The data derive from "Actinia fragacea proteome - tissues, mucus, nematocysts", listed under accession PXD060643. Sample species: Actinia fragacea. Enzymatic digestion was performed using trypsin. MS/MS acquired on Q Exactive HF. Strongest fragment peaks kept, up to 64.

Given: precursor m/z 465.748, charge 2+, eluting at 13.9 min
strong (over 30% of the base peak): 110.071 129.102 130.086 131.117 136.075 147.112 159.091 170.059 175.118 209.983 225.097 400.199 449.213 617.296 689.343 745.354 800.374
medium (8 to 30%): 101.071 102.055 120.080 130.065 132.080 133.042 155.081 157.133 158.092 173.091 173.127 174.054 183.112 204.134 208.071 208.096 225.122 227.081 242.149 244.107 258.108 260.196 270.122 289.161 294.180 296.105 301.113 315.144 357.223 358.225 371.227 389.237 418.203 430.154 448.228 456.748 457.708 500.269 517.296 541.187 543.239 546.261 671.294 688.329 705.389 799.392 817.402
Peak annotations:
y1 +K 147.112
y2 +L 260.196
y3 +E 389.237
y4 +Q 517.296
y6 +GD 689.343
y7 +Q 817.402
b2 +LQ 242.149
b6 671.294
y1-H2O 129.102
y1-NH3 130.086
y3-H2O 371.227
y4-NH3 500.269
y7-H2O 799.392
y7-NH3 800.374
y7-H2O²⁺ 400.199
b2-NH3 225.122
internal QGD 301.113
internal GDQE 430.154
imm(Q) 101.071
imm(E) 102.055
Match: LQGDQELK (confidence 0.99)
Modifications: none; Calculated monoisotopic mass: 929.4818 Da; Matched intensity: 35%; Bonds covered: 6 of 7; Protein match: phosphoenolpyruvate mutase (LOC116289673, A0A6P8HIR7); Observed mass: 929.481 Da